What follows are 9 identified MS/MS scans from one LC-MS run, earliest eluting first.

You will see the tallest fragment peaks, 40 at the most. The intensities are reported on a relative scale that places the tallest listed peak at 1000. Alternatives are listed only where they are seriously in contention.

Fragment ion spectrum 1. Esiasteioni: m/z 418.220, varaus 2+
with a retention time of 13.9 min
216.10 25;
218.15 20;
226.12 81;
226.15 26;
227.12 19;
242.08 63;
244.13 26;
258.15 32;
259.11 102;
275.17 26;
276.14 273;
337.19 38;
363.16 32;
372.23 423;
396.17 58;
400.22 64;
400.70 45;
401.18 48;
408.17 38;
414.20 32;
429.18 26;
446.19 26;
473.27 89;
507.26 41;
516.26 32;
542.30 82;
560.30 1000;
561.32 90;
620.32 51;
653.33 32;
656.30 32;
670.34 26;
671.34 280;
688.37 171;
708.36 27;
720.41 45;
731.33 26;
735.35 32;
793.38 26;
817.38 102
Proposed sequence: FQSTPQK, probability 99%
Peaks accounted for: 560.30 (y5); 372.23 (y3); 671.34 (y6-NH3); 276.14 (b2); 688.37 (y6); 259.11 (b2-NH3); 473.27 (y4); 542.30 (y5-H2O); 226.12 (internal PQ); 258.15 (y2-NH3); 363.16 (b3); 414.20 (internal QSTP); 275.17 (y2); 670.34 (y6-H2O); 216.10 (internal QS)

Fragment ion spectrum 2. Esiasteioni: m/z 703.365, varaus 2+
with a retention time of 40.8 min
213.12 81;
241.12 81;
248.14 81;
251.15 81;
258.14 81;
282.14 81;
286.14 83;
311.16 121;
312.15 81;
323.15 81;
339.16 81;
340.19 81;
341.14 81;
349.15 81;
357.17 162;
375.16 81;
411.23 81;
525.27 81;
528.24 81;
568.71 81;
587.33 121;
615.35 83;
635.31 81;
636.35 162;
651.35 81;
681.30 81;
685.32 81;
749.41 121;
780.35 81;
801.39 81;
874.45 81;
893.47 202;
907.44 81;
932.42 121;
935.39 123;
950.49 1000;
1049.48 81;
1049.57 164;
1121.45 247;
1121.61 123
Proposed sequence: GVEAVGGSLSVTSSR, probability 90%
Peaks accounted for: 950.49 (y10); 893.47 (y9); 1049.57 (y11); 357.17 (b4); 749.41 (y7); 286.14 (b3); 258.14 (a3); 339.16 (b4-H2O)

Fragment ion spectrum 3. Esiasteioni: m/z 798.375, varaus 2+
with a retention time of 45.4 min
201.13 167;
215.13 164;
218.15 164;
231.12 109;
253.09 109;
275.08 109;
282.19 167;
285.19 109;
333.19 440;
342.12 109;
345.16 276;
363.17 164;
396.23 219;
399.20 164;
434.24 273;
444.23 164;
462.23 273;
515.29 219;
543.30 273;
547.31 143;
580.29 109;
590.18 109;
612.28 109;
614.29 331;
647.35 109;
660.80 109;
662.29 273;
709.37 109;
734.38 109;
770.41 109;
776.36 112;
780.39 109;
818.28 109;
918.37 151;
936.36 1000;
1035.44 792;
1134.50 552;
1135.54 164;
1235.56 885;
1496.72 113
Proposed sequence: VGGFTVVC[Carbamidomethyl]NDAEEAK, probability 90%
Peaks accounted for: 936.36 (y8); 1235.56 (y11); 1035.44 (y9); 1134.50 (y10); 462.23 (b5); 543.30 (b6-H2O); 662.29 (y6); 218.15 (y2); 363.17 (internal GGFT); 444.23 (b5-H2O); 918.37 (y8-H2O)

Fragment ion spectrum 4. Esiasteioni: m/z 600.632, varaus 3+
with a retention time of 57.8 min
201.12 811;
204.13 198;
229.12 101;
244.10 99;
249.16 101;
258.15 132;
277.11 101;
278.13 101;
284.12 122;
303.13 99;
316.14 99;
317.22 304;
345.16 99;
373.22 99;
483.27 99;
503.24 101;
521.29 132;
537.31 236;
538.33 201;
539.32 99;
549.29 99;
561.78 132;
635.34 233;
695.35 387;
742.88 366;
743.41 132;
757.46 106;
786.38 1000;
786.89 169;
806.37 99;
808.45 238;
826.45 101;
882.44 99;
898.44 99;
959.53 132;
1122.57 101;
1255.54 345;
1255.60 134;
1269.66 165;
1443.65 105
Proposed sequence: DLSSQFYLREEDLGK, probability 99%
Peaks accounted for: 786.38 (y13^2); 201.12 (a2); 742.88 (y12^2); 317.22 (y3); 204.13 (y2); 1269.66 (y10); 561.78 (y9^2); 959.53 (y8); 1122.57 (y9); 229.12 (b2); 303.13 (internal SSQ); 316.14 (b3)

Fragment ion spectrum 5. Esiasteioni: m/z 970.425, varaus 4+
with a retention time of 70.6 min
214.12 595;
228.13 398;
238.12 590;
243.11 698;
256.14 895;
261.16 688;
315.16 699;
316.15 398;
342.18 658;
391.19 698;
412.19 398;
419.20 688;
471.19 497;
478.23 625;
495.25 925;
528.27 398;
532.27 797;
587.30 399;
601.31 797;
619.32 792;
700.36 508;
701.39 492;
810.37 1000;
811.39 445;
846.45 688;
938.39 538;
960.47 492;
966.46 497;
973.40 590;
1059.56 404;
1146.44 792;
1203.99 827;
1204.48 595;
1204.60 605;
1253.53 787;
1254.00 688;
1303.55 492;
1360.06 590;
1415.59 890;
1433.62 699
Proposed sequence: GAWPSAYLSVQNVVDC[Carbamidomethyl]GEAGSC[Carbamidomethyl]HGGDHTGVWEYANK, probability 90%
Peaks accounted for: 810.37 (y6); 495.25 (y4); 1415.59 (y26-NH3^2); 1203.99 (y22^2); 1146.44 (y21^2); 1253.53 (y23^2); 315.16 (y3-NH3); 1433.62 (y13); 261.16 (y2); 342.18 (internal VQN); 478.23 (y4-NH3); 973.40 (y18^2); 1360.06 (y25^2); 966.46 (y8); 412.19 (b4)

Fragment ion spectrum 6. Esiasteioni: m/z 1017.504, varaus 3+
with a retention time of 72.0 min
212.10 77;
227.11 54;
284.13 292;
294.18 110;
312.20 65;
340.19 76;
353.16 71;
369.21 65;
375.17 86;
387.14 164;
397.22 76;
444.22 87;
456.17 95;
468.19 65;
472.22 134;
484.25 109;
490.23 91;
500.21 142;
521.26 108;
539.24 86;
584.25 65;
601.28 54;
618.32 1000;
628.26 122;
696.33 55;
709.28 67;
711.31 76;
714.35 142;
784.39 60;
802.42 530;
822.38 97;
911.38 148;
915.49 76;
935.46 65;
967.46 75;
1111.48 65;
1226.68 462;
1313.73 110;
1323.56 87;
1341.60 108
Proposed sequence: TIC[Carbamidomethyl]PELPNEDTAPADLSPITLPSPPNYK, probability 90%
Peaks accounted for: 618.32 (y5); 802.42 (y7); 1226.68 (y11); 284.13 (internal PAD); 387.14 (internal C[Carbamidomethyl]PE); 714.35 (b6); 472.22 (b4); 628.26 (internal PNEDTA); 1313.73 (y12); 1341.60 (b12); 521.26 (y4); 375.17 (b3); 212.10 (internal PN); 915.49 (y8); 784.39 (y7-H2O); 696.33 (b6-H2O); 601.28 (b5); 227.11 (internal PE)

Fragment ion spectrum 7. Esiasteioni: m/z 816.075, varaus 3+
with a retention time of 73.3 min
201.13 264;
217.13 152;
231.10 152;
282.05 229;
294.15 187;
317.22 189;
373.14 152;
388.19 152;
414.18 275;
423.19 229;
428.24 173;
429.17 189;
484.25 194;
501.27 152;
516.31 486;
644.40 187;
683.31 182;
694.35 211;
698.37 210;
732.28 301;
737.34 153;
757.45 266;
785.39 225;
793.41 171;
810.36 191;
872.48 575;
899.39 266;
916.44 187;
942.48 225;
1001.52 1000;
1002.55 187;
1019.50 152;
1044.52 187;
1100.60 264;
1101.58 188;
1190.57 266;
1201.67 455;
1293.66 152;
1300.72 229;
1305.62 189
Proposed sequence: WNTDNTLATEVTVEDQLAQGLK, probability 90%
Peaks accounted for: 1001.52 (y9); 872.48 (y8); 516.31 (y5); 732.28 (b6); 757.45 (y7); 899.39 (b8-NH3); 1100.60 (y10); 1300.72 (y12); 317.22 (y3); 428.24 (y8-NH3^2); 373.14 (internal EDQ); 501.27 (y9^2)

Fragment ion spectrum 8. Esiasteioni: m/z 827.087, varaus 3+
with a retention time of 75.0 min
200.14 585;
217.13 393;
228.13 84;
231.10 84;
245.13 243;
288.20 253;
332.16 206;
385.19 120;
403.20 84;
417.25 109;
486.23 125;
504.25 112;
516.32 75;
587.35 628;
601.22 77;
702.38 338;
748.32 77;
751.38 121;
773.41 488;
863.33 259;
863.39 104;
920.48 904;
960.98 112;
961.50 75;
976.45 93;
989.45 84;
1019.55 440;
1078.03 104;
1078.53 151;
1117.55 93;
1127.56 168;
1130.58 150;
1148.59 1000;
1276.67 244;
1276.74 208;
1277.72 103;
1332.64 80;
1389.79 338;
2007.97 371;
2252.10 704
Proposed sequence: NLPFSATEDDLKEVFADAVEIR, probability 99%
Peaks accounted for: 1148.59 (y10); 920.48 (y8); 2252.10 (y20); 587.35 (y5); 200.14 (a2); 773.41 (y7); 1019.55 (y9); 217.13 (internal PF-CO); 2007.97 (y18); 702.38 (y6); 288.20 (y2); 1276.67 (y11); 245.13 (internal PF); 1078.53 (y19^2+i); 1130.58 (y10-H2O); 751.38 (y20^3); 960.98 (y17^2); 417.25 (y3); 1078.03 (y19^2); 1117.55 (y20-H2O^2); 228.13 (b2); 516.32 (y4)

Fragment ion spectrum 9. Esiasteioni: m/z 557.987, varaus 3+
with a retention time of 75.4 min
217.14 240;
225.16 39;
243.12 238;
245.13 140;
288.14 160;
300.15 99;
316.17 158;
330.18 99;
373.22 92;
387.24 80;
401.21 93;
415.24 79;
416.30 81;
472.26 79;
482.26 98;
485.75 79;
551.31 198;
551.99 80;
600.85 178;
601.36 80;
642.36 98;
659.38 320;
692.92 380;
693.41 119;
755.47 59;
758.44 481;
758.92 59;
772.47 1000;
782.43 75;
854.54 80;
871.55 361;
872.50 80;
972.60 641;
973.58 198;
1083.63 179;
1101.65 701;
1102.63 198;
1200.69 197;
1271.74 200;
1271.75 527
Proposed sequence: GVMLAVETVINELKR, probability 99%
Peaks accounted for: 772.47 (y6); 1101.65 (y9); 972.60 (y8); 758.44 (y13^2); 692.92 (y12^2); 871.55 (y7); 659.38 (y5); 1271.74 (y11); 551.31 (y9^2); 1200.69 (y10); 1083.63 (y9-H2O); 600.85 (y10^2); 288.14 (b3); 642.36 (y5-NH3); 401.21 (internal AVET); 416.30 (y3); 551.99 (parent-H2O^3); 415.24 (internal VMLA); 472.26 (b5)

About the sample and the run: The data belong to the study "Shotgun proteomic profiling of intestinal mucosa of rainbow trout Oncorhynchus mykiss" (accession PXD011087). Species sampled: Oncorhynchus mykiss. Rainbow trout were bath-exposed to Yersinia ruckeri biotype 1 (CSF007-82) or biotype 2 (A7959-11), or mock-exposed to sterile broth, and the posterior intestinal mucosa was sampled to profile proteome changes. Pools of three fish form three biological replicates per group; these runs are the information-dependent acquisition runs at 3 days post exposure. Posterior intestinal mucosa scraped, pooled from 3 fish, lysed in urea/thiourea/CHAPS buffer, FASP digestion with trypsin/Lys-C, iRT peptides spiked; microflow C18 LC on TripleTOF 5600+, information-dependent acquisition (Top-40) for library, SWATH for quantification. Recorded for this sample: material: posterior intestinal mucosa; treatment: Yersinia ruckeri biotype 1 (CSF007-82) bath exposure; time: 3 days post exposure; extract: FASP tryptic digest. Digestion: trypsin. Spectrometer: TripleTOF 5600.